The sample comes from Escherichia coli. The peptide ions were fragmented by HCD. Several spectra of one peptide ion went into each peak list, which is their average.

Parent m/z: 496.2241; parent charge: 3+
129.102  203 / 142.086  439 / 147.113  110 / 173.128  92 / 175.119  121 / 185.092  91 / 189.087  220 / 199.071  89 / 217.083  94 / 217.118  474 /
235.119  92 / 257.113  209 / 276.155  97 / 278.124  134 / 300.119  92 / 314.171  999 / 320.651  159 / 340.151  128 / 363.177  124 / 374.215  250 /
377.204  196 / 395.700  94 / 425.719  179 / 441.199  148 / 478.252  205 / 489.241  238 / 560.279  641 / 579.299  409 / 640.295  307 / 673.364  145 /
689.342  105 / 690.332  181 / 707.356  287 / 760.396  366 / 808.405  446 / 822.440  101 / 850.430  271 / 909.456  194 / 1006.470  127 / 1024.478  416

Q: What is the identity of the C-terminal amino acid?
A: Lysine, written K.

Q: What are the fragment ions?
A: 129.102: y1-H2O, 147.113: y1, 189.087: a2, 199.071: b2-H2O, 217.083: b2, 276.155: y2, 300.119: b3-CH4SO, 377.204: y3, 395.700: y7-H2O(2+), 478.252: y4, 579.299: y5, 689.342: y6-H2O, 690.332: y6-NH3, 707.356: y6, 808.405: y7, 909.456: y8, 1006.470: y9-H2O, 1024.478: y9

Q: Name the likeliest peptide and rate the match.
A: SEM[+15.9949]VDTTQTTTEK
Match probability: 0.99
Next best: none